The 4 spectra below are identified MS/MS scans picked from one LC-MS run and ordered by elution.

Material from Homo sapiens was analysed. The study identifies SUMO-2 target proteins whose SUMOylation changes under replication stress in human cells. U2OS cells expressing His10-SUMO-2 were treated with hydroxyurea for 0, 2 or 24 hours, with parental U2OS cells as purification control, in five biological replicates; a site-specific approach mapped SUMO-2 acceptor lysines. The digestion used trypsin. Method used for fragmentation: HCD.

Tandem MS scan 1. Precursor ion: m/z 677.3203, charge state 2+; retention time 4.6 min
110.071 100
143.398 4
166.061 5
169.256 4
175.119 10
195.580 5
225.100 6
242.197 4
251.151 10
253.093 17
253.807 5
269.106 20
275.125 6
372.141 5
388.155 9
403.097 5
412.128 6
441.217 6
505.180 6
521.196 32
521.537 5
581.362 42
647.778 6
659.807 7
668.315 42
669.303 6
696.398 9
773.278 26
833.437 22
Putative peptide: HMHDHN(deam)HRLR - confident
Chemical formula: C55H84N24O15S | Explained intensity: 74% | Cleavages seen: 5 of 9 | Source protein: Zinc transporter ZIP10 (SLC39A10, Q9ULF5)
Marked peaks: 110.07 -> Imm-H, 581.36 -> y4, 668.32 -> precursor-H2O(2+), 521.20 -> b4, 773.28 -> b6, 269.11 -> b2, 253.09 -> int. HD, 175.12 -> y1, 388.16 -> b3-H2O, 696.40 -> y5, 225.10 -> int. HD-CO, 505.18 -> int. HDHN(deam)

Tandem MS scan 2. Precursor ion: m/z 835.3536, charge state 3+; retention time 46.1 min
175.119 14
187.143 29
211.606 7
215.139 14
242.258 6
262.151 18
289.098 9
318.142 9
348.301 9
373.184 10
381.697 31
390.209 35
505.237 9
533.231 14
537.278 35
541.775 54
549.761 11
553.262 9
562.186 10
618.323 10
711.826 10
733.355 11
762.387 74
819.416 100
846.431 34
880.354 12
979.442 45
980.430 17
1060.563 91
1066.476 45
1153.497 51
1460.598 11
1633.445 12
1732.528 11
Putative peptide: FSTQC(cam)QYQGSYSSC(cam)GPQFQSR isolated at M+1 - fairly confident
Chemical formula: C105H151N31O37S2 | Explained intensity: 55% | Cleavages seen: 9 of 20 | Source protein: Keratinocyte proline-rich protein (KPRP, Q5T749)
Marked peaks: 819.42 -> y7, 762.39 -> y6, 1153.50 -> y10, 1066.48 -> y9, 979.44 -> y8, 537.28 -> y4, 390.21 -> y3, 381.70 -> y6(2+), 262.15 -> y2, 175.12 -> y1, 373.18 -> y3-NH3, 289.10 -> int. QC(cam), 318.14 -> b3-H2O

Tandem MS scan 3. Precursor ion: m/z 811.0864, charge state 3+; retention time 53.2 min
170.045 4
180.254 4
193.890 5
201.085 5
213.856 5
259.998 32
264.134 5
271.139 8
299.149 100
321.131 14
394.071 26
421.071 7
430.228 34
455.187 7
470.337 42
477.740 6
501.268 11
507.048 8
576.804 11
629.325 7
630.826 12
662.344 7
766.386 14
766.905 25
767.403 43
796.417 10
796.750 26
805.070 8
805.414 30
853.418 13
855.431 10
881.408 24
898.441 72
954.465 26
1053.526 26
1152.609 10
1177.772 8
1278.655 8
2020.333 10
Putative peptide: (carb)-NILDRQDPPSVVVTSHQAPGEK isolated at M+1 - fairly confident
Chemical formula: C103H168N32O36 | Explained intensity: 50% | Cleavages seen: 10 of 21 | Source protein: Zinc-alpha-2-glycoprotein (AZGP1, P25311)
Marked peaks: 898.44 -> b7, 767.40 -> y15(2+) iso1, 430.23 -> y4, 954.47 -> y9, 1053.53 -> y10, 766.91 -> y15(2+), 881.41 -> b7-NH3, 766.39 -> y7, 853.42 -> y8, 630.83 -> b11-H2O(2+), 576.80 -> y11(2+), 501.27 -> y5, 1152.61 -> y11, 1278.66 -> b11, 805.07 -> precursor-NH3(3+), 271.14 -> b2, 629.33 -> y6, 477.74 -> y9(2+)

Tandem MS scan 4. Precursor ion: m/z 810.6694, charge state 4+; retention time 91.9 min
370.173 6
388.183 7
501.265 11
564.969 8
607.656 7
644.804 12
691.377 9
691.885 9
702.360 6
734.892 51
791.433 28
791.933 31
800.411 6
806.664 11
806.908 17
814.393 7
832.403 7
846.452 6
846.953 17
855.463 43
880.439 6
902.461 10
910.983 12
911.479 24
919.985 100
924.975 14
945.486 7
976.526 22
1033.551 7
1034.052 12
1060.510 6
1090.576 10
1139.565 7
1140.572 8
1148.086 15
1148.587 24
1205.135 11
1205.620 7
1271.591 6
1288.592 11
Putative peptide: (carb)-SKELTTEIDNNIEQISSYKSEITELRR - fairly confident
Chemical formula: C136H227N39O52 | Explained intensity: 81% | Cleavages seen: 12 of 26 | Source protein: Keratin, type I cytoskeletal 10 (KRT10, P13645)
Marked peaks: 919.99 -> y15(2+), 734.89 -> y12(2+), 855.46 -> y14(2+), 791.93 -> y13(2+) iso1, 791.43 -> y13(2+), 1148.59 -> y19(2+) iso1, 911.48 -> y15-NH3(2+), 976.53 -> y16(2+), 846.95 -> y14-NH3(2+), 1148.09 -> y19(2+), 910.98 -> y15-H2O(2+), 644.80 -> b11(2+), 1034.05 -> y17(2+) iso1, 1288.59 -> b11, 501.27 -> b4, 1090.58 -> y18(2+), 691.38 -> y11(2+), 814.39 -> b7-H2O, 832.40 -> b7, 945.49 -> b8, 1033.55 -> y17(2+), 1139.57 -> y19-NH3(2+), 388.18 -> b3, 846.45 -> y14-H2O(2+), 1060.51 -> b9, 1271.59 -> b11-NH3, 370.17 -> b3-H2O